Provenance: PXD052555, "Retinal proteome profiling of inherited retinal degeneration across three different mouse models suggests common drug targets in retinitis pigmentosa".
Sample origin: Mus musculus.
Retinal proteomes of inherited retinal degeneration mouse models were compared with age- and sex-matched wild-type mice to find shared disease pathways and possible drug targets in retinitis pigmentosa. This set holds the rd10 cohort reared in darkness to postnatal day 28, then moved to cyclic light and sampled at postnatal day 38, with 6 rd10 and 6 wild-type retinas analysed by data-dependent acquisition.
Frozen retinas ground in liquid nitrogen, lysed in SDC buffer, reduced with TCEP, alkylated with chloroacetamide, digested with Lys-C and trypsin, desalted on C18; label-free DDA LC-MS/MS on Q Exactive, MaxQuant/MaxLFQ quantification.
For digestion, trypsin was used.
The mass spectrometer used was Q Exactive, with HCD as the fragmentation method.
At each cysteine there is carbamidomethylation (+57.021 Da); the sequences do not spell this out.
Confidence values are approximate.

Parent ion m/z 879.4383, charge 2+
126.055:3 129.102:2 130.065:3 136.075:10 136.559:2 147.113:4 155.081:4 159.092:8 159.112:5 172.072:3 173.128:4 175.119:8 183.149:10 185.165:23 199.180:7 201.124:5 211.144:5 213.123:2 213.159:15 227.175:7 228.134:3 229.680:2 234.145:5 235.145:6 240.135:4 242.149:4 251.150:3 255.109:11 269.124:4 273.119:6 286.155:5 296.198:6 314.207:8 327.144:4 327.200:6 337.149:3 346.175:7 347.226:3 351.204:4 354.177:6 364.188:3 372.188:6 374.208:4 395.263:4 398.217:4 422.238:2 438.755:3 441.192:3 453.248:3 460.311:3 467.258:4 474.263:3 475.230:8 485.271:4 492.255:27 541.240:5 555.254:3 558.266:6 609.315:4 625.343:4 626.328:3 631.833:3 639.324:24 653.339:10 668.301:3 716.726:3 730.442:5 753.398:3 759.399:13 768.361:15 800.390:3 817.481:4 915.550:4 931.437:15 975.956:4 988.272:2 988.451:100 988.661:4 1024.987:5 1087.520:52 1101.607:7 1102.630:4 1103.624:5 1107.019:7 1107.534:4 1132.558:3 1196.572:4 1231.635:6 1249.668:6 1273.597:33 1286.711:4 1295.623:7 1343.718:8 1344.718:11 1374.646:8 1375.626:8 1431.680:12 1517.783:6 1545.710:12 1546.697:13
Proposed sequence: VINGTWVGYEFPGYR
P(correct): 99%
Modifications: none
Theoretical neutral mass: 1756.8573 Da
Precursor mass error: +2.7 ppm
Share of listed intensity explained: 54%
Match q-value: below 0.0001
Protein: Beta-crystallin B3 (Crybb3, Q9JJU9)
Residues: 153-167
Marked peaks:
m/z 175.119: y1
m/z 492.255: y4
m/z 639.324: y5
m/z 768.361: y6
m/z 931.437: y7
m/z 988.451: y8
m/z 1087.520: y9
m/z 1273.597: y10
m/z 1374.646: y11
m/z 1545.710: y13
m/z 213.159: b2
m/z 327.200: b3
m/z 485.271: b5
m/z 475.230: y4-NH3
m/z 467.258: b5-H2O
m/z 653.339: b6-H2O
m/z 753.398: b7-NH3
m/z 185.165: a2
m/z 155.081: PG internal
m/z 172.072: NG internal
m/z 228.134: IN internal
m/z 255.109: NGT-H2O internal
m/z 273.119: NGT internal
m/z 286.155: WV internal
m/z 136.075: immonium Y
m/z 159.092: immonium W